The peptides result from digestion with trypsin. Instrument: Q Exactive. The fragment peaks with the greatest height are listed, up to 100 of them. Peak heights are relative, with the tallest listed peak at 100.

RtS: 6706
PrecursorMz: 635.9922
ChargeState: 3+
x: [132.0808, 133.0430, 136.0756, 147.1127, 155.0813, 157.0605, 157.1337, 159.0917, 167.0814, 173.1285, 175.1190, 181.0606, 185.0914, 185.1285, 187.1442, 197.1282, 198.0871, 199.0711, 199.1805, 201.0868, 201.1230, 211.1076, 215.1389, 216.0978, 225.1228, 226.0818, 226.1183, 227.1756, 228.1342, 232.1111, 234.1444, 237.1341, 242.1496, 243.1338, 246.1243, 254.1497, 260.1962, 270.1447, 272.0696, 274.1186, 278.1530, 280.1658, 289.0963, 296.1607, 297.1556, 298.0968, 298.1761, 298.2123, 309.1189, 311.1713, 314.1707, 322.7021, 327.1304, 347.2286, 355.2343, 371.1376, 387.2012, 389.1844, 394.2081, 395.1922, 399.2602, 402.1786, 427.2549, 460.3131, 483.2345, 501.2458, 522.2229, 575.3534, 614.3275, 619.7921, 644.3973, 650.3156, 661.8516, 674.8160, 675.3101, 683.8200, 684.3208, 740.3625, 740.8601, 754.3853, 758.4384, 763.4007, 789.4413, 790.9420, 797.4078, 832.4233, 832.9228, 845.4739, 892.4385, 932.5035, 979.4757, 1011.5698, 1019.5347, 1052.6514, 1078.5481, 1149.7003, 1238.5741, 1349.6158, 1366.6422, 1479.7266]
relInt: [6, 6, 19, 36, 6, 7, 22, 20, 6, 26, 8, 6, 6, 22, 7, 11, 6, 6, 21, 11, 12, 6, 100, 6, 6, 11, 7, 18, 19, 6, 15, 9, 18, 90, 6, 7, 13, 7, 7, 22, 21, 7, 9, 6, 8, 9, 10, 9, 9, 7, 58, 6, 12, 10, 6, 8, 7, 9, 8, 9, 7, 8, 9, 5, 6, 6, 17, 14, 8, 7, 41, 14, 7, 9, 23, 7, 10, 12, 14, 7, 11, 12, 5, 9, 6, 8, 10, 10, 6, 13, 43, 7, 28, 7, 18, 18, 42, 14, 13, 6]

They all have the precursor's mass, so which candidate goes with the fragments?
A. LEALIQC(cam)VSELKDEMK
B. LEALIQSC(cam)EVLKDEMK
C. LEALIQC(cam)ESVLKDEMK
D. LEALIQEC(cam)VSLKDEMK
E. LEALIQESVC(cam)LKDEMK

(A)

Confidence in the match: secure
Fragment ions: a2 (215.1389) | b2 (243.1338) | b3 (314.1707) | y8 (979.4757) | y10 (1238.5741) | y1 (147.1127) | y11-NH3 2+ (675.3101) | internal AL (185.1285) | internal AL-CO (157.1337) | internal LI-CO (199.1805) | y2 (278.1530) | internal IQ (242.1496) | internal LI (227.1756) | y9 (1078.5481) | y4 (522.2229) | y11-NH3 (1349.6158) | y12 2+ M+1 (740.8601) | y5 (650.3156) | y11 (1366.6422) | y12 2+ (740.3625) | y6 (763.4007) | internal EA (201.0868) | y14 2+ M+1 (832.9228) | y11 2+ M+1 (684.3208) | internal ALI (298.2123) | b4 (427.2549) | y11-H2O 2+ (674.8160) | internal QC(cam) (289.0963) | y3-H2O (389.1844) | y14 2+ (832.4233) | internal IQC(cam) (402.1786) | y10 2+ (619.7921) | a4 (399.2602) | y11 2+ (683.8200) | immonium C(cam) (133.0430) | internal LIQ (355.2343) | internal IQC(cam)V (501.2458) | b2-H2O (225.1228) | b3-H2O (296.1607) | y7 (892.4385) | y12 (1479.7266)